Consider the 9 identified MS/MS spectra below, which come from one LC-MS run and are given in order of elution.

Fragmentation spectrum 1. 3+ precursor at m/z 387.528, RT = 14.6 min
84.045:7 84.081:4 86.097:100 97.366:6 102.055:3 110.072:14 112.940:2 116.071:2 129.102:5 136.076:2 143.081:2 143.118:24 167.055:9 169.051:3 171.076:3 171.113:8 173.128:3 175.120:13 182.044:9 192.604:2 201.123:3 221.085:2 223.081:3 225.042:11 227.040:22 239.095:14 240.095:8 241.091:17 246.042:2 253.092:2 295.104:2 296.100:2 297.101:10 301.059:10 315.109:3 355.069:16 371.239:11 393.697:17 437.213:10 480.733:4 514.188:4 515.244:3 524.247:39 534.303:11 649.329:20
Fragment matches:
y1: 175.120
y3: 371.239
y4: 534.303
y5: 649.329
y6^2: 393.697
y7^2: 437.213
y8^2: 480.733
y9^2: 524.247
b2: 201.123
y9-H2O^2: 515.244
a2: 173.128
internal HD: 253.092
Imm-L/I: 86.097
Imm-H: 110.072
Imm-Y: 136.076
Match: ISSSHDYPVR
Chance of being right: 0.99
Matched intensity: 54%
Measured neutral mass: 1159.562 Da

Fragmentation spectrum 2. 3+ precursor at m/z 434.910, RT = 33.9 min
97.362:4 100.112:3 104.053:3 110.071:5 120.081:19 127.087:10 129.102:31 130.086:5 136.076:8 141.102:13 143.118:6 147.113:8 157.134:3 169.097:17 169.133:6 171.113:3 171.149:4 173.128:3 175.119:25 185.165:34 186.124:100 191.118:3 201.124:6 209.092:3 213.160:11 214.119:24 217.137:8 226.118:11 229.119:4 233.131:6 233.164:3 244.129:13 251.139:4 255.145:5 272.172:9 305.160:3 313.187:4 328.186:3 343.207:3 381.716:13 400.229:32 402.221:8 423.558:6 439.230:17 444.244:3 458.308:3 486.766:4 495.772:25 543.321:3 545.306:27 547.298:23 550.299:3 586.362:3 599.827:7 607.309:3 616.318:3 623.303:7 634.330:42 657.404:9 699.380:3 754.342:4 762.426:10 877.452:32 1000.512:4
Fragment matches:
y1: 175.119
y2: 272.172
y3: 343.207
y4: 400.229
y5: 547.298
y6: 634.330
y7: 762.426
y7^2: 381.716
y8: 877.452
y8^2: 439.230
y9^2: 495.772
y10^2: 545.306
b2: 214.119
b3: 313.187
y2-NH3: 255.145
y6-H2O: 616.318
y9-H2O^2: 486.766
a2: 186.124
internal AP-CO: 141.102
internal AP: 169.097
internal VI-CO: 185.165
internal ID-CO: 201.124
internal VI: 213.160
internal GAP: 226.118
internal ID: 229.119
internal DK: 244.129
internal VID: 328.186
internal IDKS: 444.244
Imm-F: 120.081
Match: NVVIDKSFGAPR
Chance of being right: 0.99
Matched intensity: 73%
Measured neutral mass: 1301.708 Da

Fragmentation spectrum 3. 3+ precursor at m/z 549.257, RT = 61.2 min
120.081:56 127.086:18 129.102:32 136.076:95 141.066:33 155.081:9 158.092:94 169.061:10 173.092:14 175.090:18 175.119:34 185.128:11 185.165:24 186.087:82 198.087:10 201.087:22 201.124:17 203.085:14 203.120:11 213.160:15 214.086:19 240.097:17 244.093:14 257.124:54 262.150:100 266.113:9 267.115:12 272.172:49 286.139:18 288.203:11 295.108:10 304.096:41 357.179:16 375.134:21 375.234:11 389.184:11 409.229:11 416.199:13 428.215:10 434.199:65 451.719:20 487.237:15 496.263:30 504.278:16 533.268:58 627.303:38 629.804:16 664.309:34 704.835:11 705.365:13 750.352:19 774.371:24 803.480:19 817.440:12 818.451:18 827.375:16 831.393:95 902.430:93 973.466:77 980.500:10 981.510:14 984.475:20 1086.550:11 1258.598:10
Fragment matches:
y1: 175.119
y2: 272.172
y3: 409.229
y4: 496.263
y5: 627.303
y6: 774.371
y7: 831.393
y7^2: 416.199
y8: 902.430
y8^2: 451.719
y9: 973.466
y9^2: 487.237
y10: 1086.550
y12: 1258.598
y12^2: 629.804
b2: 186.087
b3: 257.124
b2-NH3: 169.061
b3-NH3: 240.097
a2: 158.092
internal AM-CO: 175.090
internal IA: 185.128
internal AM: 203.085
internal GDI: 286.139
internal MGD: 304.096
internal GDIA: 357.179
internal AMGD: 375.134
Imm-F: 120.081
Match: NAAMGDIAAGFMSHPR
Chance of being right: 0.99
Matched intensity: 54%
Measured neutral mass: 1644.749 Da
Probable co-eluting peptide: IKEEFGIYMVGDSR (3+, m/z 548.61): y2 262.150, y4 434.199, y5 533.268, y6 664.309, b7 817.440, y7 827.375

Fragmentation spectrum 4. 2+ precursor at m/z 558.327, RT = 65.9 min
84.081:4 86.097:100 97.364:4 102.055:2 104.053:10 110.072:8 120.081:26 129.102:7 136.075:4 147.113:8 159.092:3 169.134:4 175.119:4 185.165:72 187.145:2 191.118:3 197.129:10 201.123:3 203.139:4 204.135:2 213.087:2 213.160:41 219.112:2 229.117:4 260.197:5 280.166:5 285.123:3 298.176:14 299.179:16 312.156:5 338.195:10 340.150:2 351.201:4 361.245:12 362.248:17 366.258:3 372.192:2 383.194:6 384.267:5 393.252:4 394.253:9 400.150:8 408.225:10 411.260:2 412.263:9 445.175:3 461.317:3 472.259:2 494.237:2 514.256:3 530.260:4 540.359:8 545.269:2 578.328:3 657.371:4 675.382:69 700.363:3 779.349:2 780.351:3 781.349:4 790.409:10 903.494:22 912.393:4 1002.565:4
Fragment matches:
y1: 147.113
y2: 204.135
y3: 351.201
y4: 408.225
y6: 578.328
y7: 675.382
y7^2: 338.195
y8: 790.409
y9: 903.494
y10: 1002.565
b2: 213.160
y1-H2O: 129.102
a2: 185.165
internal ID-CO: 201.123
internal DP: 213.087
internal ID: 229.117
internal IDPG: 383.194
internal PGIGF: 472.259
Imm-K-NH3: 84.081
Imm-L/I: 86.097
Imm-F: 120.081
Match: IVIDPGIGFGK
Chance of being right: 0.99
Matched intensity: 65%
Measured neutral mass: 1114.639 Da

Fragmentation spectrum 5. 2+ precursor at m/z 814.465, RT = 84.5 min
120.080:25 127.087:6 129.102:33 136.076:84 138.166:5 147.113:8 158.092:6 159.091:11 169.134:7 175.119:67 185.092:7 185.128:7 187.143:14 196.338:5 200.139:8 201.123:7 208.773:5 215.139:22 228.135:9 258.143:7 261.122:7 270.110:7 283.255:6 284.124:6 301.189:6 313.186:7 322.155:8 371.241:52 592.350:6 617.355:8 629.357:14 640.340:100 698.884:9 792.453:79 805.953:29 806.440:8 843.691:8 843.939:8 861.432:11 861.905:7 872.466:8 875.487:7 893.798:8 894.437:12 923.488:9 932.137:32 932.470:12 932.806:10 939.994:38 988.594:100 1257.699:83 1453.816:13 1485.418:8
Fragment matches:
y1: 175.119
y9: 988.594
y12: 1257.699
y12^2: 629.357
b2: 215.139
b3: 371.241
b6: 640.340
b11^2: 592.350
b14: 1453.816
y1-NH3: 158.092
y13-NH3^2: 698.884
a2: 187.143
parent-NH3^2: 805.953
internal AL: 185.128
internal PGD: 270.110
internal ALQ: 313.186
Imm-F: 120.080
Match: TIRPGDLFVALQAAR
Chance of being right: 0.90
Matched intensity: 52%
Measured neutral mass: 1626.915 Da

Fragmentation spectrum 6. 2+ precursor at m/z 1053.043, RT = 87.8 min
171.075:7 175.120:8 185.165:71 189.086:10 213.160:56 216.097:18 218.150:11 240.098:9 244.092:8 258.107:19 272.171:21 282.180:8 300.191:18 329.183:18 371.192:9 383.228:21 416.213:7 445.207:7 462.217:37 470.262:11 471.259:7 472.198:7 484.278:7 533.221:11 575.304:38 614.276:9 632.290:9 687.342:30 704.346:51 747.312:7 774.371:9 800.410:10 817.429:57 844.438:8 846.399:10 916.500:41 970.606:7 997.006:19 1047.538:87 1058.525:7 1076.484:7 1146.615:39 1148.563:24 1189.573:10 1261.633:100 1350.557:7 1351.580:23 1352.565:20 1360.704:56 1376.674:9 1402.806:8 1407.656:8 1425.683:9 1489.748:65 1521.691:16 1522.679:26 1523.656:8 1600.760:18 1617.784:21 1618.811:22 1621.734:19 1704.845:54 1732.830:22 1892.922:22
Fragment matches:
y2: 218.150
y4: 462.217
y5: 575.304
y6: 704.346
y7: 817.429
y8: 916.500
y9: 1047.538
y10: 1146.615
y11: 1261.633
y12: 1360.704
y13: 1489.748
y14: 1617.784
y15: 1704.845
y17: 1892.922
b2: 213.160
b3: 300.191
b8: 844.438
b10: 1058.525
b11: 1189.573
y3-H2O: 329.183
y7-NH3: 800.410
y14-NH3: 1600.760
b3-H2O: 282.180
b4-H2O: 383.228
b5-H2O: 470.262
a2: 185.165
internal ST-H2O: 171.075
internal ST: 189.086
internal SQ: 216.097
internal QE-H2O: 240.098
internal QE: 258.107
Match: IVSTSQEVDVMVLEIDEAK
Chance of being right: 0.90
Matched intensity: 70%
Measured neutral mass: 2104.071 Da

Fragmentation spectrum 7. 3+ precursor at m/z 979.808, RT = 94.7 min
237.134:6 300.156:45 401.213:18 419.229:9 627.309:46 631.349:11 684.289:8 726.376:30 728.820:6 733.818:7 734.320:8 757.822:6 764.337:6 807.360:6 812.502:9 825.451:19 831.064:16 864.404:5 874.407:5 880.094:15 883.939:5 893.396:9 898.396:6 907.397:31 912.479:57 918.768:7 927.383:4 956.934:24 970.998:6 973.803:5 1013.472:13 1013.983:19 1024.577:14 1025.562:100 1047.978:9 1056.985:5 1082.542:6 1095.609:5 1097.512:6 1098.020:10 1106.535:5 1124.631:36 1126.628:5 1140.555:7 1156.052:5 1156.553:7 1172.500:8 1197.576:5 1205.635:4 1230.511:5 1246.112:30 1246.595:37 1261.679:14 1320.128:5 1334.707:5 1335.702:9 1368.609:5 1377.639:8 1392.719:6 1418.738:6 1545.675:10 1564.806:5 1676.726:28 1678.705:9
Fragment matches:
y3: 401.213
y5: 627.309
y6: 726.376
y7: 825.451
y8: 912.479
y9: 1025.562
y10: 1124.631
y11: 1261.679
y11^2: 631.349
y12: 1392.719
y14: 1564.806
y19^2: 1082.542
y21^2: 1197.576
y22^2: 1246.112
y23^3: 880.094
b3: 300.156
b14: 1545.675
b15: 1676.726
b16^2: 907.397
b17^2: 956.934
b18^2: 1013.472
b19^2: 1056.985
b20^2: 1106.535
b21^2: 1156.052
b13-H2O^2: 728.820
b14-H2O^2: 764.337
b16-H2O^2: 898.396
b19-H2O^2: 1047.978
b20-H2O^2: 1097.512
parent-H2O^3: 973.803
internal HV: 237.134
b20-H2O^2+i: 1098.020
b21^2+i: 1156.553
Match: ALDFPDDHFDTVTAMHVLSVVPEPER
Chance of being right: 0.99
Matched intensity: 71%
Measured neutral mass: 2936.402 Da

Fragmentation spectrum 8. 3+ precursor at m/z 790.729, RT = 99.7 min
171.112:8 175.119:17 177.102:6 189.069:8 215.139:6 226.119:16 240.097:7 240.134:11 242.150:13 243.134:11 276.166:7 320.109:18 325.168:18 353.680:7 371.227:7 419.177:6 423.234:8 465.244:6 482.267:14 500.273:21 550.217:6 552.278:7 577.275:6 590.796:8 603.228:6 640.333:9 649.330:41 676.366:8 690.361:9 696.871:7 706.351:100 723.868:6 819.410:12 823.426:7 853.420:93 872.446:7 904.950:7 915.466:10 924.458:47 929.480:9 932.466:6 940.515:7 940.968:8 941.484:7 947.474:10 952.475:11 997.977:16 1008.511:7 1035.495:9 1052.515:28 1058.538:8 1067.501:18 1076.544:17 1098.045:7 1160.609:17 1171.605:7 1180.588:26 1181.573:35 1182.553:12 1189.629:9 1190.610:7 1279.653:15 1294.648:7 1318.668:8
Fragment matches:
y1: 175.119
y2: 276.166
y3: 423.234
y4: 552.278
y5: 649.330
y5^2: 325.168
y6: 706.351
y6^2: 353.680
y7: 853.420
y8: 924.458
y9: 1052.515
y10: 1181.573
y11: 1294.648
b3: 371.227
b4: 500.273
b7: 872.446
b8: 929.480
b8^2: 465.244
b9: 1076.544
b10: 1189.629
b11: 1318.668
b12^2: 723.868
y9-NH3: 1035.495
b2-H2O: 240.134
b4-H2O: 482.267
b9-H2O: 1058.538
b10-H2O: 1171.605
internal LE-CO: 215.139
internal PQ: 226.119
internal LE: 243.134
internal PQFGF: 577.275
internal PQFGFL: 690.361
Match: EKLEPQFGFLEQAFGPEFTR
Chance of being right: 0.99
Matched intensity: 65%
Measured neutral mass: 2369.165 Da
Probable co-eluting peptide: MGMMVTANQSIDADTAELVIDEFGHHAVR (4+, m/z 790.37): b2 189.069, b3 320.109, b5 550.217, y6 676.366, y8 952.475, y9 1067.501, y10 1180.588, y11 1279.653

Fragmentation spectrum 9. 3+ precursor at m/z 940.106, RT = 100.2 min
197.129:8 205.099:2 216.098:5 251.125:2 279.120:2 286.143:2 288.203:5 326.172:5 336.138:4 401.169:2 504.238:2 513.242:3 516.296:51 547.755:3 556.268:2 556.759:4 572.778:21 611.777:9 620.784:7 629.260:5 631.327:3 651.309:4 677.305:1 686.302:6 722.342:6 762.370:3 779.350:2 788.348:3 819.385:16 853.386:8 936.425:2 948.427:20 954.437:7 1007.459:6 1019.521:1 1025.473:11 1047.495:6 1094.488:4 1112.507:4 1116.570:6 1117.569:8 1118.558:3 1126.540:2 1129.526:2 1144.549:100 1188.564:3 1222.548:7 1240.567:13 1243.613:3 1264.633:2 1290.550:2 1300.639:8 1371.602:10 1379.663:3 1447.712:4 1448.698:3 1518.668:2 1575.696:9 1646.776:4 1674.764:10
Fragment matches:
y2: 288.203
y4: 516.296
y5: 631.327
y6: 762.370
y7: 819.385
y8: 948.427
y9: 1047.495
y10: 1144.549
y10^2: 572.778
y11: 1243.613
y12: 1300.639
y13: 1447.712
b3: 286.143
b4: 401.169
b6: 651.309
b7: 722.342
b8: 853.386
b9: 954.437
b10: 1025.473
b10^2: 513.242
b11: 1112.507
b11^2: 556.759
b12: 1240.567
b12^2: 620.784
b13: 1371.602
b13^2: 686.302
b14: 1518.668
b15: 1575.696
b15^2: 788.348
b16: 1674.764
b21^2: 1094.488
y10-H2O: 1126.540
b9-H2O: 936.425
b10-H2O: 1007.459
b10-H2O^2: 504.238
b11-H2O^2: 547.755
b12-H2O: 1222.548
b12-H2O^2: 611.777
b13-H2O^2: 677.305
b15-H2O^2: 779.350
a16: 1646.776
internal VP: 197.129
internal FG: 205.099
internal SQ: 216.098
internal PVE: 326.172
internal MFG: 336.138
internal PVEGMD: 629.260
Match: DGIDIHAMTASQMFGVPVEGMDPMIR
Chance of being right: 0.99
Matched intensity: 92%
Measured neutral mass: 2817.296 Da

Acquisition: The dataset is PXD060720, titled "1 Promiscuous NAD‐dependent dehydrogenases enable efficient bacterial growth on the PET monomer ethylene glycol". The sample analysed here came from Paracoccus denitrificans SD1. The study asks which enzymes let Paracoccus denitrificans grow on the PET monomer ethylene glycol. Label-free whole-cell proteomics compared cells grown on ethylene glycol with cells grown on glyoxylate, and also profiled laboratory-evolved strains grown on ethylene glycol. Proteolytic enzyme: trypsin. Fragmentation: HCD; instrument: Orbitrap Exploris 480.